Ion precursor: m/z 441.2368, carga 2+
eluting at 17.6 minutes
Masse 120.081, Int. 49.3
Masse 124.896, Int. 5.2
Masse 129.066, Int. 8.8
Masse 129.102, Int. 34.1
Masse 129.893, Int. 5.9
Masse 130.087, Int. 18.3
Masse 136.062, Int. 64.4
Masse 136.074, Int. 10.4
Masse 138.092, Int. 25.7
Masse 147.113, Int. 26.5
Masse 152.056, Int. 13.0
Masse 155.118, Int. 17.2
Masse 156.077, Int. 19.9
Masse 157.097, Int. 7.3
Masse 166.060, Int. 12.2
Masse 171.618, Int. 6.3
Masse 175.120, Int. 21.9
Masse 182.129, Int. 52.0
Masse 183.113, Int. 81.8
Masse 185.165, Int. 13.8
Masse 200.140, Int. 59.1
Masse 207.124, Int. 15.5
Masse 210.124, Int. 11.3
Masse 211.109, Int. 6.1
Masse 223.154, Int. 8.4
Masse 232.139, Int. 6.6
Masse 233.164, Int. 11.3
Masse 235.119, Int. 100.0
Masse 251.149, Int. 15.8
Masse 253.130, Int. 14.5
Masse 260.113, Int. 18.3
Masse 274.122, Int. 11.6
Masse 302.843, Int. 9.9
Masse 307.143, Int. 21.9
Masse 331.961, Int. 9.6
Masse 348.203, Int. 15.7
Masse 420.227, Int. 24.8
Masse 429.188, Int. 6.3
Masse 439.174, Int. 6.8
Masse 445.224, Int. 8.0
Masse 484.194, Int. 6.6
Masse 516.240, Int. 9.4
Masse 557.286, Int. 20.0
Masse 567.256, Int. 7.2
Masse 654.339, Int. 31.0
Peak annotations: [(147.113, "y1"), (307.143, "y2"), (420.227, "y3"), (557.286, "y4"), (654.339, "y5"), (129.102, "y1-H2O"), (130.087, "y1-NH3"), (210.124, "b2-H2O"), (211.109, "b2-NH3"), (445.224, "b4-NH3"), (200.140, "a2"), (348.203, "internal-PHL")]
Rank 1: QVPHLC[+57.0215]K
Probability: 99%
PTMs: carbamidomethylation on C6
Monoisotopic mass: 880.4589 Da
Error: +0.2 ppm
Cleavages seen: 5 of 6
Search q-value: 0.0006
Protein: Dihydroxy-acid dehydratase (ilvD, B4F1U3)
Species: Proteus mirabilis
Neutral mass: 880.459 Da
Stretches of unproven order: Q1-V2

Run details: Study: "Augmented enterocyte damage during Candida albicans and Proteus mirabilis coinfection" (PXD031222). Species in the dataset: Candida albicans and Proteus mirabilis HI4320. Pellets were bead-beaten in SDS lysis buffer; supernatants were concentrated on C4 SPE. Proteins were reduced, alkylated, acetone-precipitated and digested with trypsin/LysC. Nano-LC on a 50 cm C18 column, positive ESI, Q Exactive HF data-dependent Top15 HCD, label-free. Experimental condition: strain: HI4320; medium: KBM cell culture medium; treatment: none (unconditioned medium); time: 5 h. The peptides come from proteins digested with trypsin. The spectra were recorded on Q Exactive HF.